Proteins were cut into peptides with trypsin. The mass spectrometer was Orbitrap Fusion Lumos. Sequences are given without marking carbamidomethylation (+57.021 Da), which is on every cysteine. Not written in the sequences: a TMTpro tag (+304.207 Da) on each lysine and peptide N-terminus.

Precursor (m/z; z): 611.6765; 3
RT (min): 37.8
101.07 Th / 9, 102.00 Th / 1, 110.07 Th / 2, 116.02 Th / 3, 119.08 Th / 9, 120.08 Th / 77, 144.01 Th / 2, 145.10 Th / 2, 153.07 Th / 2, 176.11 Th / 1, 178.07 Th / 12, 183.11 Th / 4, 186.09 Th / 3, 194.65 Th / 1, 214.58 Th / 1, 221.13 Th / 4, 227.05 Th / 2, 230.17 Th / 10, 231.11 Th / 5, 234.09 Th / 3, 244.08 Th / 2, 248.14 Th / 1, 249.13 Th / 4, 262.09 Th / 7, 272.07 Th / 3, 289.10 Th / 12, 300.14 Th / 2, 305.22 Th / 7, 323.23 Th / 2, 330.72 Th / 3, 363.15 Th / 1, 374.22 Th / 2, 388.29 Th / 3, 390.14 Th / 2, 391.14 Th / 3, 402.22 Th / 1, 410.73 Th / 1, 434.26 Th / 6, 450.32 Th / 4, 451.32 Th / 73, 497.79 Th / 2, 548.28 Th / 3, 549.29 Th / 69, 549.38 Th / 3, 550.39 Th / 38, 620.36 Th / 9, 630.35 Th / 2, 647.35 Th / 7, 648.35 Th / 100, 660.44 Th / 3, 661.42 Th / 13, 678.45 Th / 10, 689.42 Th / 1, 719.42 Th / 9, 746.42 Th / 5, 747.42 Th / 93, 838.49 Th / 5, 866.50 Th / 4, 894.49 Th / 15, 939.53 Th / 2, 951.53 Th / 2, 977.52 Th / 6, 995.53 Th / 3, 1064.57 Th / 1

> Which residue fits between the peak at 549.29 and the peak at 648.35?
The gap amounts to 99.06; the matching residue is valine (V) at residue mass 99.07.

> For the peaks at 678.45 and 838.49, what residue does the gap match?
Gap 160.04: cysteine (C) with carbamidomethylation, residue mass 160.03.

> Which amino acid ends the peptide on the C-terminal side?
K, that is, lysine.

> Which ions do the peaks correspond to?
y1 +K 451.32, y2 +V 550.39, y3 +Q 678.45, y4 +C 838.49, y5 +T 939.53, b1 +E 434.26, b2 +D 549.29, b3 +V 648.35, b4 +V 747.42, b5 +F 894.49, b6 +T 995.53, y3-H2O 660.44, y3-NH3 661.42, b3-H2O 630.35, b6-H2O 977.52, a3 620.36, a4 719.42, a5 866.50, FT-CO internal 221.13, FT-H2O internal 231.11, TC-CO internal 234.09, TC-H2O internal 244.08, FT internal 249.13, TC internal 262.09, CQ internal 289.10, TCQ internal 390.14, immonium Q 101.07, immonium F 120.08, cleaved tag 305.22

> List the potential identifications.
EDVVFTCQVK
Certainty: 99%
Other possibilities: -

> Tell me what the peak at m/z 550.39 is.
m/z 550.39 is y2: the last 2 residues (VK), charge 1+.

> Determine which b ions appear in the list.
b1, b2, b3, b4, b5 and b6.